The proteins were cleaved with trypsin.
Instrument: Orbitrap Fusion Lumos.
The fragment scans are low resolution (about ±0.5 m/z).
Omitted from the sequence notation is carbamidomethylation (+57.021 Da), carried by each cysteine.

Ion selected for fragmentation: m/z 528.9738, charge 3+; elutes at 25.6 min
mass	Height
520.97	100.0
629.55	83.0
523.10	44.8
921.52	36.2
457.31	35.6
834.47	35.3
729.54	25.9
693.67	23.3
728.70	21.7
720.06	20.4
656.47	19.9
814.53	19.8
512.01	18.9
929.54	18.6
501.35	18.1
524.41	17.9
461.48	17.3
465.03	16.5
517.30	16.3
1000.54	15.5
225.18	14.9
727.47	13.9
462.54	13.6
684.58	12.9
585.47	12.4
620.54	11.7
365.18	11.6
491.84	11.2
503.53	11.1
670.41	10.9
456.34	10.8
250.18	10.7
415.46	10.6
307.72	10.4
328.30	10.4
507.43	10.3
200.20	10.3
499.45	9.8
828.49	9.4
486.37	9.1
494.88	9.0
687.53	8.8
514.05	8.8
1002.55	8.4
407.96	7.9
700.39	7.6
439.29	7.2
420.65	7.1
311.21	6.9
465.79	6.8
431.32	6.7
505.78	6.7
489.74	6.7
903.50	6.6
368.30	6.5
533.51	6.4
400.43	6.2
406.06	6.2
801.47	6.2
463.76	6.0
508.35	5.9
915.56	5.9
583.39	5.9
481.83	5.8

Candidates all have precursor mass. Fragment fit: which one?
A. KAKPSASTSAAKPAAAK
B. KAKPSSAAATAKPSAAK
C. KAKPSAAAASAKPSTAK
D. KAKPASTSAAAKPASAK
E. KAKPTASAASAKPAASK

Choice A, KAKPSASTSAAKPAAAK.

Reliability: 0.99
Peak annotations: y5 457.31, y6 585.47, y7 656.47, y8 727.47, y9 814.53, y9++ 407.96, y10 915.56, y11 1002.55, y14++ 629.55, y15++ 693.67, b2 200.20, b3 328.30, b6 583.39, b7 670.41, b10 929.54, b11 1000.54, y5-H2O 439.29, y14-H2O++ 620.54, b3-NH3 311.21, b11-H2O++ 491.84, b15++ or y15-H2O++ 684.58, b16++ or y16-H2O++ 720.06, p-H2O+++ 523.10